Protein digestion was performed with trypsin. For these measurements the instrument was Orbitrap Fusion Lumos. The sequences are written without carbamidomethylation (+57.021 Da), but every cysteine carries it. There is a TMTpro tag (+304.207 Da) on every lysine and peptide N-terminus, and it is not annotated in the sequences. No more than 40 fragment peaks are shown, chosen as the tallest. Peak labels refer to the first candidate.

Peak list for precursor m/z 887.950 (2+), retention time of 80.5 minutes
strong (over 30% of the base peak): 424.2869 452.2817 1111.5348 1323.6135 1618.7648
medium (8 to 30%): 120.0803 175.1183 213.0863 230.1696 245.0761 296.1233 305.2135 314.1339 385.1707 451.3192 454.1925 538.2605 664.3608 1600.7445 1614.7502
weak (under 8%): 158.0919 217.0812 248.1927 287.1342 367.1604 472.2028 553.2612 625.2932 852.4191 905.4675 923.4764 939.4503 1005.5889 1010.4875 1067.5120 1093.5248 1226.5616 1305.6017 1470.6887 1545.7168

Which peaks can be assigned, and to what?
120.0803  immonium F
158.0919  y1-NH3
175.1183  y1
213.0863  int(PD)
217.0812  int(DT)
287.1342  y2-NH3
296.1233  int(PDT-H2O)
305.2135  cleaved tag
314.1339  int(PDT)
385.1707  int(PDTA)
424.2869  a1
452.2817  b1
472.2028  int(PDTAS)
538.2605  y4
625.2932  y5
664.3608  b3
852.4191  y7
905.4675  b6-H2O
923.4764  b6
939.4503  y8
1010.4875  y9
1093.5248  y10-H2O
1111.5348  y10
1226.5616  y11
1305.6017  y12-H2O
1323.6135  y12

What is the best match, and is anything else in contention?
#1 FPDTASVQSSFER [confident]

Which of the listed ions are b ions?
b1, b3 and b6.

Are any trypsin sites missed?
Missed sites: 0.

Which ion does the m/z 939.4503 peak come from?
For m/z 939.4503, the assignment is y8: the last 8 residues (SVQSSFER), charge 1+.